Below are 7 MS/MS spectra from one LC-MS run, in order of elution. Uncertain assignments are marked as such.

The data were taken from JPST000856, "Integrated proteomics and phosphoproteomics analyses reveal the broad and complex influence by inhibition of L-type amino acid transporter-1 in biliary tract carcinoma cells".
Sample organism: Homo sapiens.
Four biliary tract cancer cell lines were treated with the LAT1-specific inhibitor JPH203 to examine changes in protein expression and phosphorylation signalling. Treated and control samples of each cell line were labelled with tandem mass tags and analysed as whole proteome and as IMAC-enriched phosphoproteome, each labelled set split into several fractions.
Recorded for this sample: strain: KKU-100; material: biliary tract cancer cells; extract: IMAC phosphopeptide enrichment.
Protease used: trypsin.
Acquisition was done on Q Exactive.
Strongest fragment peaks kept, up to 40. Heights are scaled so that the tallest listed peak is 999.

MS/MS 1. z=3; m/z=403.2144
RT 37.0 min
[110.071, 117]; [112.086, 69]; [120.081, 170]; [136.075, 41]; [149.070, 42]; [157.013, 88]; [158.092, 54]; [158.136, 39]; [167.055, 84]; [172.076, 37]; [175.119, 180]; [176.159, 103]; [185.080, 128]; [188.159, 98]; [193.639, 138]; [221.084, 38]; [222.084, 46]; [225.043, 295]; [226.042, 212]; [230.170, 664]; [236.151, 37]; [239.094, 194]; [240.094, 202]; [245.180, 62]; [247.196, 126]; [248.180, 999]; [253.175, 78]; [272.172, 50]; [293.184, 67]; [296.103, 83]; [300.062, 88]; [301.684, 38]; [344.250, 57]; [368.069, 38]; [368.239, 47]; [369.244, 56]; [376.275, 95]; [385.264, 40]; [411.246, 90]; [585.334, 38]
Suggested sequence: unassigned

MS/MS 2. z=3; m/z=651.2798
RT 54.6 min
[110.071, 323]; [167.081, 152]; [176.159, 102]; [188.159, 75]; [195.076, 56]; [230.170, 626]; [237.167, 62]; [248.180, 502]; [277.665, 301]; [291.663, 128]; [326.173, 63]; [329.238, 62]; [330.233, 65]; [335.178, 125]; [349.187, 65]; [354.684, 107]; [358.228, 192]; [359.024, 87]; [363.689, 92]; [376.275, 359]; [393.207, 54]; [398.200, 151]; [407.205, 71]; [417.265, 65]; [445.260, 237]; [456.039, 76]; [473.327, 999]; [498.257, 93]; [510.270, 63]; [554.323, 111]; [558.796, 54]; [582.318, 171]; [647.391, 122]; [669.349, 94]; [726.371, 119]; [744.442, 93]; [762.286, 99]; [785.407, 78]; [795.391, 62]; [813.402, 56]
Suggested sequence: unidentified

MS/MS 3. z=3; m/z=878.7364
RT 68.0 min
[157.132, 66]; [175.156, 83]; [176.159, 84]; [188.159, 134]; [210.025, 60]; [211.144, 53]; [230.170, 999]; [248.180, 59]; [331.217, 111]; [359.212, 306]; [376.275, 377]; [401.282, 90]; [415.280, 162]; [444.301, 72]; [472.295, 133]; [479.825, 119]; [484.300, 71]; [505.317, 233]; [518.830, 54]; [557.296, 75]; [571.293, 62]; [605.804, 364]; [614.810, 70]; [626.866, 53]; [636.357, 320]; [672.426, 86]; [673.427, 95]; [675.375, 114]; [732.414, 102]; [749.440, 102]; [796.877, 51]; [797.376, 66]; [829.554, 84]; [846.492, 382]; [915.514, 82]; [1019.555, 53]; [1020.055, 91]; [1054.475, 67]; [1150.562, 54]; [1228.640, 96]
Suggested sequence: no confident match

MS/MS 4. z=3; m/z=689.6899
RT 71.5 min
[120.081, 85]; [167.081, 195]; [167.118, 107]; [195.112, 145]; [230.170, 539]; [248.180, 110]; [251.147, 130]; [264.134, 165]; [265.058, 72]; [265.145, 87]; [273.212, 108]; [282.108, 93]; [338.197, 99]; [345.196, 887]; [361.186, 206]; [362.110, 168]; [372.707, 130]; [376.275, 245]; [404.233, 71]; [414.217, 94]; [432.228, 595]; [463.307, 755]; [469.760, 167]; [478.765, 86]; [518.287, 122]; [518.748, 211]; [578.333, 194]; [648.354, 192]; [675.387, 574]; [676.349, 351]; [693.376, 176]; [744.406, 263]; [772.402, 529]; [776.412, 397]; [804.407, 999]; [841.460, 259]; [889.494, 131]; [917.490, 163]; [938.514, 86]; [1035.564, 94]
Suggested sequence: [+229.1629]-DFNM[+15.9949]PLTISSAGVQWR [doubtful]
Annotation: 120.081 (imm. F), 230.170 (tag ion), 345.196 (b(1))

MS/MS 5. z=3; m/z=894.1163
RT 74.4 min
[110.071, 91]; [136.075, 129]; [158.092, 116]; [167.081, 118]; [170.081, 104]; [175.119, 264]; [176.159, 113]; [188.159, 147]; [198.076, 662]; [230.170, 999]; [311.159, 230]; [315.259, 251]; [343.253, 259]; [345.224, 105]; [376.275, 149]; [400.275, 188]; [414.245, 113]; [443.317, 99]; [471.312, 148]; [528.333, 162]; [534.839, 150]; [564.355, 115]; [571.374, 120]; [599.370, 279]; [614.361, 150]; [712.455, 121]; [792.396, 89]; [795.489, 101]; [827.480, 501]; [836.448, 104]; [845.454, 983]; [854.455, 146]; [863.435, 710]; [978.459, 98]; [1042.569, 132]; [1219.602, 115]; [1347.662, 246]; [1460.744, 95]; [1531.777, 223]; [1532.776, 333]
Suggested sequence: [+229.1629]-AVQALSRIS[+79.9663]DEFWLDPS[+79.9663]K[+229.1629] [doubtful]; else [+229.1629]-LSQM[+15.9949]NGRWDRVC[+57.0215]SLLEEWR [doubtful]; else [+229.1629]-AVQALS[+79.9663]RIS[+79.9663]DEFWLDPSK[+229.1629] [doubtful]; else [+229.1629]-AVQALS[+79.9663]RISDEFWLDPS[+79.9663]K[+229.1629] [doubtful]
Annotation for the leading candidate: 230.170 (tag ion), 376.275 (y(1)), 400.275 (b(2)), 528.333 (b(3)), 534.839 (b(8)++), 571.374 (a(4)), 599.370 (b(4)), 712.455 (b(5))

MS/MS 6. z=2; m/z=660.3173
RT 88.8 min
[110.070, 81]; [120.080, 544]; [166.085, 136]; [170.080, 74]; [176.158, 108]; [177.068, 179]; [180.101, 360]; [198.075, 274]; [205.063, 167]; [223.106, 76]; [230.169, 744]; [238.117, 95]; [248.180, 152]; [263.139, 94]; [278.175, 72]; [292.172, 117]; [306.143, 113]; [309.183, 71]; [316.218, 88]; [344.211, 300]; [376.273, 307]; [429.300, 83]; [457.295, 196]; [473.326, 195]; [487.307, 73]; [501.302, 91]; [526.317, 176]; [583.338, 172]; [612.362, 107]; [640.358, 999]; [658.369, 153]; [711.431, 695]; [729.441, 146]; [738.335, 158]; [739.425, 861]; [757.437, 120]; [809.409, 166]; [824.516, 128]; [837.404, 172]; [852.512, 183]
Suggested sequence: [+229.1629]-NS[+79.9663]DSGSSK[+229.1629] [doubtful]; else [+229.1629]-NSDS[+79.9663]GSSK[+229.1629] [doubtful]
Annotation for the leading candidate: 230.169 (tag ion), 316.218 (a(1)), 344.211 (b(1)), 376.273 (y(1)), 809.409 (y(6))

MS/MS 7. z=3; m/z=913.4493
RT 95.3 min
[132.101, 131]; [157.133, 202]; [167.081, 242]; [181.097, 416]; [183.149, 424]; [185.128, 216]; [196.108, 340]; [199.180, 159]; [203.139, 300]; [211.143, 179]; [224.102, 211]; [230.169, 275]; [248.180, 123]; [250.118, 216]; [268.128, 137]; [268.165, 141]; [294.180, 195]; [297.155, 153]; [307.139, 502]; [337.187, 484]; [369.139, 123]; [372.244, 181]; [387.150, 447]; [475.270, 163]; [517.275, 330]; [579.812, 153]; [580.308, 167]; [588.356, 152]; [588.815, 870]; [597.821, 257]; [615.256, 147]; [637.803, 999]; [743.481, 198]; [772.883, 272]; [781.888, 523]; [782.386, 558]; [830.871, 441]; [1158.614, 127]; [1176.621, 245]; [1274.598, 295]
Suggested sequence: none found